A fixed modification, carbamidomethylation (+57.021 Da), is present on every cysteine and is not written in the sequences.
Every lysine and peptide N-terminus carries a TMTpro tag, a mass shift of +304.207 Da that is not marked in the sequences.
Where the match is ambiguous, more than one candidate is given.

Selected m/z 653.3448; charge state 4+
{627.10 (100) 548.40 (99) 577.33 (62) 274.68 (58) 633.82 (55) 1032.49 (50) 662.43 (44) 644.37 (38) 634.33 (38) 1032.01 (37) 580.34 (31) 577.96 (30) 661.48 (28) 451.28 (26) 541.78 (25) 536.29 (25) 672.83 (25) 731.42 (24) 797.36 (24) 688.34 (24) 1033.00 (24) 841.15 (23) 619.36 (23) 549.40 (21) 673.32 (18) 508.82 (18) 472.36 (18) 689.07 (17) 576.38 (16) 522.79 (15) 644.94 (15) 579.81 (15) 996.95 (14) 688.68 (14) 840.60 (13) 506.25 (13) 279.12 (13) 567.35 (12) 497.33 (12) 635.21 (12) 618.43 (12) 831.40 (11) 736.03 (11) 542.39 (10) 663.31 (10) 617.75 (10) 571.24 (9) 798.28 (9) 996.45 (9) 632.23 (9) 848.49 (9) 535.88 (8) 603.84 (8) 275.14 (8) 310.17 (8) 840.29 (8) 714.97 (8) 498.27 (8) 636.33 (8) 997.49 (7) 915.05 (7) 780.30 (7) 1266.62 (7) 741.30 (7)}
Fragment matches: 451.28 (y1), 548.40 (y2), 274.68 (y2++), 619.36 (y3), 310.17 (y3++), 644.37 (y8++), 672.83 (y9++), 848.49 (b5), 577.33 (b8++), 1266.62 (b9), 633.82 (b9++), 662.43 (b10++), 736.03 (b11++), 915.05 (b14++), 996.95 (b15++), 1032.49 (b16++), 506.25 (y6++ or b6++), 549.40 (y2 iso1)
Top hit: DISVEYAALGFENDYAPK
P(correct): 99%
Calculated monoisotopic mass: 2609.3510 Da | Bond coverage: 9 of 17 | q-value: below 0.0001 | Protein: Penicillin amidase (KY5_3385c, A0A291QA90) | Species: Streptomyces formicae | Measured neutral mass: 2609.350 Da

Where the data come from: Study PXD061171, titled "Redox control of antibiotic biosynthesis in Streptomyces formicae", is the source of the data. Species sampled: Streptomyces formicae. Recorded for this sample: material: whole-cell biomass; medium: SFM agar; time: 5 days growth. Protein cleavage by trypsin. MS/MS on Orbitrap Eclipse, fragmentation by CID. The fragment scans are low resolution (about ±0.5 m/z).